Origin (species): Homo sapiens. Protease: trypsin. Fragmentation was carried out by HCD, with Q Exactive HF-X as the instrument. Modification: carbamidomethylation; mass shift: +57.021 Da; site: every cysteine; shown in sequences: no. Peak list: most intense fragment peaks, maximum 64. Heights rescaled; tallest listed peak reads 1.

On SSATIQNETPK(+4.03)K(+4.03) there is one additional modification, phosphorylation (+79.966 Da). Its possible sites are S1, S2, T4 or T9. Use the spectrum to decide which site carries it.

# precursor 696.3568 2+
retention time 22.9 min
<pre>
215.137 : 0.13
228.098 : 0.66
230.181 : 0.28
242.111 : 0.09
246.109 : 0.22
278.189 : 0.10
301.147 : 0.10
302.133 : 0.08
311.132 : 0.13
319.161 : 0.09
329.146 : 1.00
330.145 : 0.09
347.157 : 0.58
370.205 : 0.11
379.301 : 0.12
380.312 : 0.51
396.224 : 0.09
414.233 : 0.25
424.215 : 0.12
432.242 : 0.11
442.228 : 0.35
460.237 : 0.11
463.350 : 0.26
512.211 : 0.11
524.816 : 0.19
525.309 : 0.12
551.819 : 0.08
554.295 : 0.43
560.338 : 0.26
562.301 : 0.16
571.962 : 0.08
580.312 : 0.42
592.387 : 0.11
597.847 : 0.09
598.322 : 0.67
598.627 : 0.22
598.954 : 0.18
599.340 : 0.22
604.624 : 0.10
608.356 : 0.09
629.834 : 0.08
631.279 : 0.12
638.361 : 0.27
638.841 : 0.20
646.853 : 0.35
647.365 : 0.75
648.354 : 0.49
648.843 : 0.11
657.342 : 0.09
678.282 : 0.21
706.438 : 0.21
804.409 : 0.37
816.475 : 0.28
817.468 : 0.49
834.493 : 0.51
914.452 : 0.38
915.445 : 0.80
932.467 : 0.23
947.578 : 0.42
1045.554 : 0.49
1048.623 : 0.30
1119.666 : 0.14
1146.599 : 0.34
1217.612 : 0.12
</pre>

The site turns out to be T9: SSATIQNET(+79.97)PK(+4.03)K(+4.03). What is seen for b(4) at 347.157, y(6) at 804.409 and y(8) at 1045.554 fits T9 and does not fit T4. Take b(4) at 347.157, y(6) at 804.409 and y(8) at 1045.554: this evidence fits T9 and not S2. The signal assigned to b(4) at 347.157, y(6) at 804.409 and y(8) at 1045.554 is compatible with T9 and not with S1.

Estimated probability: 99%
Matched peaks: 380.312 = y(3) +PK(+4.03)K(+4.03), 804.409 = y(6) +NET(+79.97), 932.467 = y(7) +Q, 1045.554 = y(8) +I, 1146.599 = y(9) +T, 246.109 = b(3) +SSA, 347.157 = b(4) +T, 460.237 = b(5) +I, 463.350 = y(4)-98, 592.387 = y(5)-98, 706.438 = y(6)-98, 834.493 = y(7)-98, 914.452 = y(7)-18, 915.445 = y(7)-17, 947.578 = y(8)-98, 1048.623 = y(9)-98, 524.816 = y(9)-98^2+, 1119.666 = y(10)-98, 560.338 = y(10)-98^2+, 228.098 = b(3)-18, 329.146 = b(4)-18, 442.228 = b(5)-18, 319.161 = a(4), 432.242 = a(5), 647.365 = p-98^2+, 215.137 = int(TI), 230.181 = int(PK(+4.03)), 414.233 = int(ATIQ)